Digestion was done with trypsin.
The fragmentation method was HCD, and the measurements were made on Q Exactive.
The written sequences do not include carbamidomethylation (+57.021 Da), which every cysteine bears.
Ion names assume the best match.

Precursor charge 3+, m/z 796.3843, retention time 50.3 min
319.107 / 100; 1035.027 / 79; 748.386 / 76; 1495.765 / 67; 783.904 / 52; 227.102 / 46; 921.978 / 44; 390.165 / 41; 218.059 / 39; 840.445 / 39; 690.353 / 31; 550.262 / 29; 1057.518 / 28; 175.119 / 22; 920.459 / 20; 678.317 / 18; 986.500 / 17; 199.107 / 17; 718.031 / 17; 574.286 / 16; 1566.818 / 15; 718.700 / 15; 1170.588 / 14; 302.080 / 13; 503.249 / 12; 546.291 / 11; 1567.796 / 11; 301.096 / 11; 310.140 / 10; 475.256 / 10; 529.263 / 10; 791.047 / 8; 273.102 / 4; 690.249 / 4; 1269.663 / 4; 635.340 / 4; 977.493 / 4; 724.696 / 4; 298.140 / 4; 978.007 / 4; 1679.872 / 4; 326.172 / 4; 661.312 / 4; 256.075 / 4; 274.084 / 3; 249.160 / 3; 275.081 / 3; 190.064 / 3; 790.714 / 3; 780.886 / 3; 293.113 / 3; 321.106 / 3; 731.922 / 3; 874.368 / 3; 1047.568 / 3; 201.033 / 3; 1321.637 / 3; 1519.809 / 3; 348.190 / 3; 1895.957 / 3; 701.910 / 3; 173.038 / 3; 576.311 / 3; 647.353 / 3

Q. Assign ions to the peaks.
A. {"175.119": "y1", "190.064": "a2", "199.107": "int TP", "218.059": "b2", "227.102": "int PE", "293.113": "int EY", "298.140": "int APE", "301.096": "b3-H2O", "319.107": "b3", "326.172": "int PEV", "348.190": "int YLA", "390.165": "int PEY", "503.249": "int PEYL", "529.263": "y7 2+", "550.262": "y4", "574.286": "int PEYLA", "576.311": "int PEVLH", "635.340": "y9 2+", "678.317": "y5", "690.249": "b6-H2O", "690.353": "y16 3+", "748.386": "y11 2+", "783.904": "y12 2+", "790.714": "precursor-NH3 3+", "791.047": "precursor-NH3 3+ isotope", "840.445": "y13 2+", "874.368": "b8-H2O", "920.459": "y6", "921.978": "y14 2+", "977.493": "y15-H2O 2+", "986.500": "y15 2+", "1035.027": "y16 2+", "1057.518": "y7", "1269.663": "y9", "1495.765": "y11", "1679.872": "y13"}

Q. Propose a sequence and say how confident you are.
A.
- CGTPEYLAPEVLHK(gg)QPYDR - 0.99